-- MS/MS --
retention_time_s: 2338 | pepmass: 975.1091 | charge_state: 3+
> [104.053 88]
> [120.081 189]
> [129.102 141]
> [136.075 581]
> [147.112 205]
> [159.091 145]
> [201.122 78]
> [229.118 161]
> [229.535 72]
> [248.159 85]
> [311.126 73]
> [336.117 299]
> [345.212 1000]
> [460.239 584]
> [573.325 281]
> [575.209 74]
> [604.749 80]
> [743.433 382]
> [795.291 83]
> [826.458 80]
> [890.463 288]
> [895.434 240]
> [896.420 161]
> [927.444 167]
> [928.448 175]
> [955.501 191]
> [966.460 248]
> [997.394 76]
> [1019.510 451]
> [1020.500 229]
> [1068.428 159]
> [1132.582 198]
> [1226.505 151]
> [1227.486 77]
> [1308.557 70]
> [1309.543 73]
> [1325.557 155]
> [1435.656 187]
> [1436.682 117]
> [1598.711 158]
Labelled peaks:
| m/z | ion |
|---|---|
| 104.05 | immonium M |
| 129.10 | y1-H2O |
| 136.08 | immonium Y |
| 147.11 | y1 |
| 201.12 | int. LD-CO |
| 229.12 | int. LD |
| 248.16 | y2 |
| 336.12 | int. YGD |
| 345.21 | y3 |
| 460.24 | y4 |
| 573.33 | y5 |
| 575.21 | b6-NH3 |
| 743.43 | y7 |
| 795.29 | b8-NH3 |
| 826.46 | y8-CH4SO |
| 890.46 | y8 |
| 928.45 | y17++ |
| 955.50 | y9-CH4SO |
| 997.39 | b10 |
| 1019.51 | y9 |
| 1068.43 | b11 |
| 1132.58 | y10 |
| 1226.51 | b13 |
| 1308.56 | b14-NH3 |
| 1325.56 | b14 |
| 1435.66 | y13 |
Likeliest peptide: AGEGNYGYNAATGVYGDMIEM[+15.9949]GILDPTK
Probability correct: 0.99
Close rivals: n/a
Modified residues: oxidation on M21
Chemical formula: C126H191N31O45S2
Intensity explained: 75%
Bonds covered: 14 of 27
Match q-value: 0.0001

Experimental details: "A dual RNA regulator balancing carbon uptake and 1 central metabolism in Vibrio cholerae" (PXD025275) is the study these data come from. This one is from Vibrio cholerae O1 biovar El Tor str. N16961. Recorded for this sample: material: cell lysate immunoprecipitate; genotype: wild type with empty vector control; treatment: anti-FLAG pull-down; medium: LB; time: mid-log phase. Digest: trypsin. Acquisition: HCD on Q Exactive Plus.